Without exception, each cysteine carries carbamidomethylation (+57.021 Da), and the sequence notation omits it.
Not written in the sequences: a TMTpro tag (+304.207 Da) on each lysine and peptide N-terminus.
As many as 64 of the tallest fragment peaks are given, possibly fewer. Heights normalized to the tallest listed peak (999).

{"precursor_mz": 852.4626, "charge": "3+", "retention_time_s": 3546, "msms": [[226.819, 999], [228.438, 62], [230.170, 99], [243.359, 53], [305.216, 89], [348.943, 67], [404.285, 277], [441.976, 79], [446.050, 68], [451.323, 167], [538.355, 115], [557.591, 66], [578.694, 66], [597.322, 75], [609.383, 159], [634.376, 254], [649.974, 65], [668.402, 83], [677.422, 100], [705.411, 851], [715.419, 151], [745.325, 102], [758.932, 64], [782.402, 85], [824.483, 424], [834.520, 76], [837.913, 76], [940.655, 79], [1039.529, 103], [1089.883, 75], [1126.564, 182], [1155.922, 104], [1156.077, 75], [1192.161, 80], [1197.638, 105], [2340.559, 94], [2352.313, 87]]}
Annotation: 451.323 [y1 +K], 940.655 [y3 +GK], 609.383 [y5^2+ +NY], 715.419 [y7^2+ +PD], 758.932 [y8^2+ +S], 597.322 [b2 +YE], 782.402 [b4 +GQ], 1039.529 [b6 +AW], 1126.564 [b7 +S], 305.216 [whole tag]
Sequences that fit:
#1 YEGQAWSPDNYGKK, secure, 99%
Mods: only the fixed ones
Calculated monoisotopic mass: 2554.3638 Da
Mass error: +0.9 ppm
Matched intensity: 20%
Bonds covered: 7 of 13
From protein: Penicillin-binding protein 1B (mrcB, Q6MI27)
Protein's organism: Bdellovibrio bacteriovorus
Measured neutral mass: 2554.366 Da

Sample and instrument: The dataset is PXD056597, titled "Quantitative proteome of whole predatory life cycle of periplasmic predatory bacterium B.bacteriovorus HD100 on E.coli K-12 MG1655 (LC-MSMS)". Origin (species): Bdellovibrio bacteriovorus HD100. Sample details: strain: HD100 and K-12 MG1655; material: cell pellet; genotype: wild type; medium: Ca/HEPES buffer. Digestion enzyme: trypsin. Mass spectrometer used: Orbitrap Fusion Lumos.